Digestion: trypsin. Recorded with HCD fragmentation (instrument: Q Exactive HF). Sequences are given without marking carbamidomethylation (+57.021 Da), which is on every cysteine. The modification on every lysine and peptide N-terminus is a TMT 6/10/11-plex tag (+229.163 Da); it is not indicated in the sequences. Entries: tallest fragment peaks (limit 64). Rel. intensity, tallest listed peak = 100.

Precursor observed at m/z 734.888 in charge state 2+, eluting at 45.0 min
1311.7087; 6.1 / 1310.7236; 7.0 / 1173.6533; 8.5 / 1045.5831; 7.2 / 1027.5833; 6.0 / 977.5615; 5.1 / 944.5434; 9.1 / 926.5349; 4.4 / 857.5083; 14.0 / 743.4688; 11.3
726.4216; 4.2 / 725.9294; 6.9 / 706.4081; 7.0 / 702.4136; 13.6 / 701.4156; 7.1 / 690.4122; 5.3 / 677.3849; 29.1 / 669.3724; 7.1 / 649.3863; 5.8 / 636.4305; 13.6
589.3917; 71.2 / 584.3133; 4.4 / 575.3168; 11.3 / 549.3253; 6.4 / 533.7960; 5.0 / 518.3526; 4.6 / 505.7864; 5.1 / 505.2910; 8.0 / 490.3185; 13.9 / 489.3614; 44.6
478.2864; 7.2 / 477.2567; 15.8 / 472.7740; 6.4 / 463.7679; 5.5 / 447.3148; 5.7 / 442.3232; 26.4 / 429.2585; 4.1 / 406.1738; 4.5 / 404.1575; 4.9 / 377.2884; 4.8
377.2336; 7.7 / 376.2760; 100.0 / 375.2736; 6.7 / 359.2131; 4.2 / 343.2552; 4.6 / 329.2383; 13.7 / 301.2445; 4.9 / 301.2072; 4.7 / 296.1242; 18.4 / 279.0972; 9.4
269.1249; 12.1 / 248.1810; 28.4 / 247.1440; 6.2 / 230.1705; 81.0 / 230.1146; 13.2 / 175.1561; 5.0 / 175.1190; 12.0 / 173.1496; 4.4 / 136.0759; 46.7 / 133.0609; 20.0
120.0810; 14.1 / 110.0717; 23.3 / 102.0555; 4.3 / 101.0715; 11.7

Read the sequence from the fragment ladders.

The precursor m/z of 734.888 at charge 2+ translates to a neutral mass of 1467.761 Da.

b ions read from the N-terminal end; the starting point is a proton (1.007):
b1 329.2383: +328.2310 = V with the terminal +229.16
b2 442.3232: +113.0849 = L/I
b3 589.3917: +147.0685 = F
b5 743.4688: +154.0771 = a gap (could be G + P, in either order)
b6 857.5083: +114.0395 = N
b7 944.5434: +87.0351 = S
b8 1045.5831: +101.0397 = T
b9 1173.6533: +128.0702 = Q
Remainder from the last b ion to MH+ minus water: 277.10 = a gap (could be N + Y, in either order)

Result: VLF<154.0771>NSTQ<277.10>, incomplete where a mass is shown. L stands for leucine or isoleucine, which have the same mass.

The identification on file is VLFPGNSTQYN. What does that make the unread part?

PG accounts for the 154.0771 gap (calc. 154.074).
YN accounts for the 277.10 gap (calc. 277.106).
The peptide's calculated mass is 1467.756 Da.

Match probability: 0.99
Assignments:
133.06 → y1
296.12 → y2
329.24 → b1
442.32 → b2
589.39 → b3
743.47 → b5
857.51 → b6
944.54 → b7
1045.58 → b8
1173.65 → b9
279.10 → y2-NH3
406.17 → y3-H2O
926.53 → b7-H2O
1027.58 → b8-H2O
301.24 → a1
269.12 → int. PGN
101.07 → Imm-Q
120.08 → Imm-F
136.08 → Imm-Y
230.17 → intact tag